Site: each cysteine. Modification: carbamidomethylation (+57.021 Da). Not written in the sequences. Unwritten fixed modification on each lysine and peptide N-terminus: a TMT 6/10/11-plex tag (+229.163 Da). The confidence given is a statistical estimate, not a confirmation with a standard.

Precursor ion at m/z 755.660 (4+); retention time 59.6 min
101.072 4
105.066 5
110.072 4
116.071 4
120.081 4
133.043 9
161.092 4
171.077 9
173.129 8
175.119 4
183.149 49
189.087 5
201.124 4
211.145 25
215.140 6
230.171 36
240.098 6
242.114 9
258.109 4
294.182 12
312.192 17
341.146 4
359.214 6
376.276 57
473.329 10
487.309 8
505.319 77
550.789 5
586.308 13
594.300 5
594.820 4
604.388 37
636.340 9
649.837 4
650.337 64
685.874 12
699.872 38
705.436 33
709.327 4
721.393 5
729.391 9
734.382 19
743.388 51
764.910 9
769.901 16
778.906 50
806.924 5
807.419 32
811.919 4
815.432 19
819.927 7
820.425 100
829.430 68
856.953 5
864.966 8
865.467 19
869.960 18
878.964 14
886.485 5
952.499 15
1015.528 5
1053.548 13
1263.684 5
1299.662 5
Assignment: ETSRPNWAQVSATVPITSCTVEK
Match confidence: secure
Elemental formula: C125[13C]8H217N33[15N]2O42S; Monoisotopic mass: 3018.5850 Da; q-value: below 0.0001; Protein: Titin (Ttn, A2ASS6); Taxon: Mus musculus; Measured neutral mass: 3018.611 Da; Residues the ladder does not order: T2-W7, P15-I16
Peak identities: y1 at 376.28, y2 at 505.32, y3 at 604.39, y4 at 705.44, y5 at 865.47, y6 at 952.50, y7 at 1053.55, y9 at 1263.68, b1 at 359.21, b7(2+) at 550.79, b8(2+) at 586.31, b9 at 1299.66, b9(2+) at 650.34, b10(2+) at 699.87, b11(2+) at 743.39, b12(2+) at 778.91, b13(2+) at 829.43, b14(2+) at 878.96, y2-H2O at 487.31, y3-NH3(2+) at 294.18, b11-H2O(2+) at 734.38, b12-H2O(2+) at 769.90, b13-H2O(2+) at 820.43, b14-H2O(2+) at 869.96, internal TS-CO at 161.09, internal TS-H2O at 171.08, internal TV-CO at 173.13, internal PI-CO at 183.15, internal TS at 189.09, internal TV at 201.12, internal PI at 211.15, internal IT at 215.14, internal PIT at 312.19, Imm-Q at 101.07, Imm-C(cam) at 133.04, whole tag at 230.17

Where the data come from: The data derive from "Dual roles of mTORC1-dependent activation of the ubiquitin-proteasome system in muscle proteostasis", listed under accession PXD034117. The sample was sourced from Mus musculus. Experimental condition: material: skeletal muscle. Peptides were generated by digestion with trypsin. Tandem mass spectra were obtained on Q Exactive HF.